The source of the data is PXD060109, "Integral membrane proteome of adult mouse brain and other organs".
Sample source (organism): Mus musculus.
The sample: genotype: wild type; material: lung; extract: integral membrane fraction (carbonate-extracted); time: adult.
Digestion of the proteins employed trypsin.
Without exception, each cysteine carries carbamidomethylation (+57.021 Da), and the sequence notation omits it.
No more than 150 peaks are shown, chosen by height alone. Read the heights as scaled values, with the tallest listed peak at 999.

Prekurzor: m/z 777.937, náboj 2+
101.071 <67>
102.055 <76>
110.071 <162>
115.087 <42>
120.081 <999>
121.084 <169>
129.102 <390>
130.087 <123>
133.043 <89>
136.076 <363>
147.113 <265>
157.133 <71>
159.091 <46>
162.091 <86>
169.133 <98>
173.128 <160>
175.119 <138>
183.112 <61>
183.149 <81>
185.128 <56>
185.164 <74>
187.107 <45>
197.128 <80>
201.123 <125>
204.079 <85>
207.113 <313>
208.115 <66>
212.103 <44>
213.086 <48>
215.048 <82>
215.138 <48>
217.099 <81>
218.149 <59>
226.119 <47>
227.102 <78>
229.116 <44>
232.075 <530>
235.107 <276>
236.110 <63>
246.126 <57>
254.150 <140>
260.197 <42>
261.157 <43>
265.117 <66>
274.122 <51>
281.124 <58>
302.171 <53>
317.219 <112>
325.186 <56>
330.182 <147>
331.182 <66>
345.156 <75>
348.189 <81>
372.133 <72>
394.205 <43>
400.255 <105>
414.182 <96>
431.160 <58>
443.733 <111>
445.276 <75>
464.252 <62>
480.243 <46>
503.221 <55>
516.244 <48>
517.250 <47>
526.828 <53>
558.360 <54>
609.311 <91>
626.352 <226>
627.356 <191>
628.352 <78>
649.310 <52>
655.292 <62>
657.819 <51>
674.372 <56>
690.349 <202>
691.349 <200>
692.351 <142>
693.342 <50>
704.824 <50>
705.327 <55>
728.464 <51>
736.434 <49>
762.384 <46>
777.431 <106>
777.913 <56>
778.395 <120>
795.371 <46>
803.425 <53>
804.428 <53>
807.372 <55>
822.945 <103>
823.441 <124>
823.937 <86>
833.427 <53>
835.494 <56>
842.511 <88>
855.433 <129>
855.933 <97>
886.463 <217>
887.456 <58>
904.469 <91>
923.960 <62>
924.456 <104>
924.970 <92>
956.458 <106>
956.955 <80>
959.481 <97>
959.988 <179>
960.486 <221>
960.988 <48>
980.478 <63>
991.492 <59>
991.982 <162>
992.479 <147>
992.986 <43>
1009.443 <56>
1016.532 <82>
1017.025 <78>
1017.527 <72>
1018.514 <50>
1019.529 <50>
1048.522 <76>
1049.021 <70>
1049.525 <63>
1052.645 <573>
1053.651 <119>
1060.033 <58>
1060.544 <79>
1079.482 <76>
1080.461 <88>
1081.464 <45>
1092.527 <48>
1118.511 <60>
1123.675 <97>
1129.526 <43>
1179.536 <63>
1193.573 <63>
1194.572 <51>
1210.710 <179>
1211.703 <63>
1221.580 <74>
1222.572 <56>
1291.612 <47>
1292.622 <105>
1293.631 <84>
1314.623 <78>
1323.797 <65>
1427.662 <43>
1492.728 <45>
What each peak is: 1052.645 -> y10, 232.075 -> b2, 129.102 -> y1-H2O, 147.113 -> y1, 1210.710 -> y12, 201.123 -> y2-NH3, 130.087 -> y1-NH3, 1053.651 -> y10 isotope, 317.219 -> y3, 1123.675 -> y11, 414.182 -> b4-H2O, 133.043 -> immonium C(cam), 842.511 -> y8, 204.079 -> a2, 445.276 -> y4, 345.156 -> b3, 101.071 -> immonium Q, 1323.797 -> y13, 980.478 -> b10-NH3, 1211.703 -> y12 isotope, 218.149 -> y2, 325.186 -> PIN internal, 503.221 -> b5, 558.360 -> y5, 526.828 -> y10++, 728.464 -> y7
Peptide matches: {"ACISAPINGLLQVAK": "very strong, 99%"}
Modified residues: only the fixed ones
Chemical formula: C68H119N19O20S
Calculated monoisotopic mass: 1553.8599 Da
Explained intensity: 24%
From protein: Adhesion G protein-coupled receptor F5 (Adgrf5, G5E8Q8)
Position in protein: 718-732
Measured neutral mass: 1553.859 Da
Probable co-eluting peptide: FSIASDYRLEEDVLPEM[Oxidation]GIK [z=3] - 235.107 -> b2, 260.197 -> y2, 348.189 -> b3, 464.252 -> y4, 690.349 -> y6, 1017.527 -> y9